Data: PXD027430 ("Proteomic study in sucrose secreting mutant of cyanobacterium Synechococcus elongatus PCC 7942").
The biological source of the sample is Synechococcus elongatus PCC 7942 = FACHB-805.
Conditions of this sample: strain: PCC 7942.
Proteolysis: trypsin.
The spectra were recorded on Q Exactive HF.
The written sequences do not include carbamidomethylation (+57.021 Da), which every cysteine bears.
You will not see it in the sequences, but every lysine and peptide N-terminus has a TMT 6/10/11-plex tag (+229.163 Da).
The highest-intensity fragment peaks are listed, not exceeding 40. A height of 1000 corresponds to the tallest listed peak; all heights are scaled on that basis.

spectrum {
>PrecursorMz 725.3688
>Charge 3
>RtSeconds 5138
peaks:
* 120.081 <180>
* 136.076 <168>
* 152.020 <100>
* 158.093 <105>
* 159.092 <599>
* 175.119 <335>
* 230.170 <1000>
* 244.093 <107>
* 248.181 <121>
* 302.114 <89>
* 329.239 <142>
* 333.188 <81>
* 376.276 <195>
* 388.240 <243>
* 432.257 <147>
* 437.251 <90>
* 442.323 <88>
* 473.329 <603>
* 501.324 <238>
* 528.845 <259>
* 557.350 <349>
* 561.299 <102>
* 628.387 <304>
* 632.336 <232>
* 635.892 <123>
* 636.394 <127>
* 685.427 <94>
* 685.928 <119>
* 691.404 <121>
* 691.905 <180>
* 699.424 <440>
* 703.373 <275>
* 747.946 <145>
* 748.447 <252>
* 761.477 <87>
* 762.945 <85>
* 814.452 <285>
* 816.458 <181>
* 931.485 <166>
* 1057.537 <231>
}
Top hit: VLDAADQDWDLAAEVASR (prob. 0.99)
Calculated monoisotopic mass: 2173.0854 Da
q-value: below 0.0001
Measured neutral mass: 2173.085 Da
Stretches of unproven order: Q7-D8, A16-S17
Assigned peaks: {"y1-NH3": 158.09, "imm(W)": 159.09, "y1": 175.12, "whole tag": 230.17, "internal DQ": 244.09, "internal DW": 302.11, "b1": 329.24, "y3": 333.19, "y4": 432.26, "b2": 442.32, "b3": 557.35, "y5": 561.30, "b4": 628.39, "y6": 632.34, "b5": 699.42, "y7": 703.37, "b6": 814.45, "y8": 816.46, "y9": 931.49, "b8": 1057.54}